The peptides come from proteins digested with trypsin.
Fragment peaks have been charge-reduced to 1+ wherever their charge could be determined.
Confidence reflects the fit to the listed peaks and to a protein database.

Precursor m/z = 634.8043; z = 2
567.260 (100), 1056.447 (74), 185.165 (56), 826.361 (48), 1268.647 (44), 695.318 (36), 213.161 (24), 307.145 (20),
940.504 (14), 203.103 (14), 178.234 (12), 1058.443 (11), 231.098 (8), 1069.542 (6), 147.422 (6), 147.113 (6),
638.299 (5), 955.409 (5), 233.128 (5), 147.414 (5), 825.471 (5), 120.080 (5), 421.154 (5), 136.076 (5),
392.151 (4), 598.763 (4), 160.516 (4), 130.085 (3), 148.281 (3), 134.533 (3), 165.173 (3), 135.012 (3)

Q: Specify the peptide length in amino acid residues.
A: 11 amino acid residues.

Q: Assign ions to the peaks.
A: 147.113 (y1) | 307.145 (y2) | 567.260 (y4) | 638.299 (y5) | 695.318 (y6) | 826.361 (y7) | 955.409 (y8) | 1056.447 (y9) | 213.161 (b2) | 130.085 (y1-NH3) | 185.165 (a2) | 203.103 (int. TE-CO) | 231.098 (int. TE) | 421.154 (int. PYC[+57.0215]) | 136.076 (imm Y)

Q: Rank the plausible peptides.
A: VITEMGAPYC[+57.0215]K
P(correct): 0.99